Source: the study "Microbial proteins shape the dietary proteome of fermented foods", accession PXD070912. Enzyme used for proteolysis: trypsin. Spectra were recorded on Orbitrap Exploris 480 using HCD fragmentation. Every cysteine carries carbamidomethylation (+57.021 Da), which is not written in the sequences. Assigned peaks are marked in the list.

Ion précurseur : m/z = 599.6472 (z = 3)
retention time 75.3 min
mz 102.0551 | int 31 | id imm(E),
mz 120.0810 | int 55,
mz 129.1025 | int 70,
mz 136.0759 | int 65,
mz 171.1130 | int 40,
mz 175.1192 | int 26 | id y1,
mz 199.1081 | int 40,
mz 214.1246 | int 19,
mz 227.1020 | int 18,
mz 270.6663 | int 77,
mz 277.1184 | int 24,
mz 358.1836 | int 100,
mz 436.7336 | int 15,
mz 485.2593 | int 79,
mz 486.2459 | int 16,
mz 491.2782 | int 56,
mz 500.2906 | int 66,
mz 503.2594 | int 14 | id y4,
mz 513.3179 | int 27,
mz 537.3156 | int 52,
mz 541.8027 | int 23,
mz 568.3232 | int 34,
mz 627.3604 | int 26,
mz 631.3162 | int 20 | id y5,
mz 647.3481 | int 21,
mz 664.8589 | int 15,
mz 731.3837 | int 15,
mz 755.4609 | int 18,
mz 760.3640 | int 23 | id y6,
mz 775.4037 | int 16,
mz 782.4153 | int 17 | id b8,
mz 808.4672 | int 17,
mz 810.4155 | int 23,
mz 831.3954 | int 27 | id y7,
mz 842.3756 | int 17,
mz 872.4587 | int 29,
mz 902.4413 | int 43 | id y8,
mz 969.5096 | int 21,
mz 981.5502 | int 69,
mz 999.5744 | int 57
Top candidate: GQGGIQQLLAAEQEAQR
Chance of being right: 0.90
PTMs: none | Monoisotopic mass: 1795.9177 Da | Backbone bonds with an ion: 7 of 16 | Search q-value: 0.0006 | Precursor neutral mass: 1795.920 Da
Apparently also in the isolation window: SRNPIYSNNFGKFFEITPEKNPQLR, 5+, precursor 600.11. Ions: b3 358.18, y4 513.32, b5 568.32, y5 627.36, b6 731.38, y8 981.55